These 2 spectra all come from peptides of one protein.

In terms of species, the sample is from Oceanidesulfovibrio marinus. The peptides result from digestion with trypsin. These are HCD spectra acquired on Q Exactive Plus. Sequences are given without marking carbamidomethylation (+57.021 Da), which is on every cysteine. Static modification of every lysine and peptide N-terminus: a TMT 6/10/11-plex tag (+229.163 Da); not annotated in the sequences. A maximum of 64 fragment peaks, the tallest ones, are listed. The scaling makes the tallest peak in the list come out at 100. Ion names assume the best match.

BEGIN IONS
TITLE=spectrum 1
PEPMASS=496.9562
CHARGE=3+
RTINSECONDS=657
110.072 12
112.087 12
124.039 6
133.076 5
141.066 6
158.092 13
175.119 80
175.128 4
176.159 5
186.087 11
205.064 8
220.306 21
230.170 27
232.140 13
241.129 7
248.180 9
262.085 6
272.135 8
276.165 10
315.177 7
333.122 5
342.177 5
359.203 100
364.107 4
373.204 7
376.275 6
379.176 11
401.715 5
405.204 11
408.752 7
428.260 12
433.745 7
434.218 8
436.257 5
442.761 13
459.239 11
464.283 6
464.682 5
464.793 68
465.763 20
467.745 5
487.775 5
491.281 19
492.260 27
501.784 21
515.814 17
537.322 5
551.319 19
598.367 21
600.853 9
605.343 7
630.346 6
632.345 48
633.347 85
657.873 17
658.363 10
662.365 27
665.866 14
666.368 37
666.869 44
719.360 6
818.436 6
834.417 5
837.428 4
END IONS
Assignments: 175.119 -> y1 | 230.170 -> tag ion | 501.784 -> b5^2+ | 491.281 -> precursor-NH3^3+ | 551.319 -> b6^2+ | 515.814 -> y7^2+ | 657.873 -> b8^2+ | 158.092 -> y1-NH3 | 112.087 -> imm. R-NH3 | 428.260 -> b4-H2O^2+ | 459.239 -> b2 | 600.853 -> b7^2+ | 272.135 -> y2-NH3 | 408.752 -> b3^2+
Top candidate: NDKGEVVNR (high)

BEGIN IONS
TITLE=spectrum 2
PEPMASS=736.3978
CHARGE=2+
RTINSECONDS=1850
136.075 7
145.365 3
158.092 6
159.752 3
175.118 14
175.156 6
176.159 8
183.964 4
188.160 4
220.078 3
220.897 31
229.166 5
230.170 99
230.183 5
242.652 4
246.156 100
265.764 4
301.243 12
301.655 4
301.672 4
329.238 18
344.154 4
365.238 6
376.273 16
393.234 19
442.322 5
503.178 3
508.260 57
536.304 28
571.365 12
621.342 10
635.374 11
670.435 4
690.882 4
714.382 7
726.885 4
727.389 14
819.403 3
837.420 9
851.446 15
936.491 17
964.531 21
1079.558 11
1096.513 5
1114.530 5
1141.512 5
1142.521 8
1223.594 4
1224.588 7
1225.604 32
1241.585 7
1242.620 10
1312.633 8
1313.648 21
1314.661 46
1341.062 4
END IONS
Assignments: 230.170 -> tag ion | 508.260 -> b2 | 536.304 -> y2 | 964.531 -> y6 | 393.234 -> b1 | 936.491 -> b6 | 376.273 -> y1 | 851.446 -> y5 | 727.389 -> precursor-H2O^2+ | 1079.558 -> y7 | 635.374 -> y3 | 621.342 -> b3 | 837.420 -> b5 | 136.075 -> imm. Y | 365.238 -> a1 | 1096.513 -> b7 | 819.403 -> b5-H2O
Top candidate: YDLDTVCK (high)

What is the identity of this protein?
Formate dehydrogenase-N subunit alpha (fdnG, A0A6P1ZH23).

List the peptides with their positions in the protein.
NDKGEVVNR (146-154), YDLDTVCK (367-374).

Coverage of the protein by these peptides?
They cover 2% of the protein, 17 of its 1004 residues.